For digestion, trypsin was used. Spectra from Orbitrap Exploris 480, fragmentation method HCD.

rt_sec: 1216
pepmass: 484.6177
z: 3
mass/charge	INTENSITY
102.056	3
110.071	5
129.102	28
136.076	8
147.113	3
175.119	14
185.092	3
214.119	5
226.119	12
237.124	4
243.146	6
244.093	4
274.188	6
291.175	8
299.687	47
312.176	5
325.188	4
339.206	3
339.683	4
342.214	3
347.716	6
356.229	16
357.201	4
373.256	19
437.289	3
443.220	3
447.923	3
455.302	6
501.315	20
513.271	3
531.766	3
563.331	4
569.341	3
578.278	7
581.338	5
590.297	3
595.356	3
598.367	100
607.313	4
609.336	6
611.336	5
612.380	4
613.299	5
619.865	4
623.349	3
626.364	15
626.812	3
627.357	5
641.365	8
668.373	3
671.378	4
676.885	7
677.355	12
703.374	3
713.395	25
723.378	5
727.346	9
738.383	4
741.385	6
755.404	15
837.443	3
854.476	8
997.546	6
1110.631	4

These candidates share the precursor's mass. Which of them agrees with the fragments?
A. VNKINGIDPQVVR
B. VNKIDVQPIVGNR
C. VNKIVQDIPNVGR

VNKINGIDPQVVR, candidate A.

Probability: 99%
Annotation: 598.37 y5, 299.69 y5(2+), 713.40 y6, 501.32 y4, 373.26 y3, 356.23 y3-NH3, 626.36 b6, 175.12 y1, 226.12 internal PQ, 291.18 y5-NH3(2+), 854.48 b8, 676.89 y12(2+), 609.34 b6-NH3, 997.55 y9, 274.19 y2, 243.15 internal NK, 455.30 b4, 214.12 b2, 581.34 y5-NH3, 325.19 b3-NH3, 1110.63 y10, 357.20 y6(2+), 619.87 y11(2+), 437.29 b4-H2O, 668.37 y12-NH3(2+), 837.44 b8-NH3, 569.34 b5, 342.21 b3